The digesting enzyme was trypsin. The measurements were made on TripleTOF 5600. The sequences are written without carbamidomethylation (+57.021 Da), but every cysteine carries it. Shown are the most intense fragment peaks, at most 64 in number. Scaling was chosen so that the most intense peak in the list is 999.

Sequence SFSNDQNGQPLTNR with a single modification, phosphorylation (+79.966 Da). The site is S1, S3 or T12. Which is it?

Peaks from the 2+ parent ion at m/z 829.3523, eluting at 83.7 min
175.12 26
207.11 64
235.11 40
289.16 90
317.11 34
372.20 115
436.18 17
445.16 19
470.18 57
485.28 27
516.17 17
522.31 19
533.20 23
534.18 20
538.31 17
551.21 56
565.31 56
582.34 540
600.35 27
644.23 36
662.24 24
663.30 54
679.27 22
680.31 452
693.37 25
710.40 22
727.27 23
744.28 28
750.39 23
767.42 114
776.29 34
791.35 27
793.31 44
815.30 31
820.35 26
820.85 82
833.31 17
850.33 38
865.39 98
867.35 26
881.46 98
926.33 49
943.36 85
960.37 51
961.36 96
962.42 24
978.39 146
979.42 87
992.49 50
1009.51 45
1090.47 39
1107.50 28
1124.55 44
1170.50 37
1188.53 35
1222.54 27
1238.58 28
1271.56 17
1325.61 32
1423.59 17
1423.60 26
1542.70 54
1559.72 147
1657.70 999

Localized to T12: SFSNDQNGQPLT(+79.97)NR. y5 at 680.31, y7 at 865.39 and b9 at 978.39 will fit T12 but will not fit S3. y5 at 680.31, y7 at 865.39 and b9 at 978.39: consistent with T12, not with S1.

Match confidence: 0.99
Marked peaks:
175.12,y1
207.11,a2
235.11,b2
289.16,y2
317.11,int(SND)
372.20,y3-H3PO4
436.18,b4
470.18,y3
485.28,y4-H3PO4
533.20,b5-H2O
534.18,b5-NH3
551.21,b5
582.34,y5-H3PO4
662.24,b6-NH3
663.30,y5-NH3
679.27,b6
680.31,y5
710.40,y6-H3PO4
767.42,y7-H3PO4
776.29,b7-NH3
791.35,y6-NH3
793.31,b7
820.35,p-H2O++
820.85,p-NH3++
833.31,b8-NH3
850.33,b8
865.39,y7
881.46,y8-H3PO4
960.37,b9-H2O
961.36,b9-NH3
962.42,y8-NH3
978.39,b9
979.42,y8
1009.51,y9-H3PO4
1090.47,y9-NH3
1107.50,y9
1124.55,y10-H3PO4
1188.53,b11
1222.54,y10
1238.58,y11-H3PO4
1271.56,b12-H3PO4
1325.61,y12-H3PO4
1423.60,y12
1657.70,p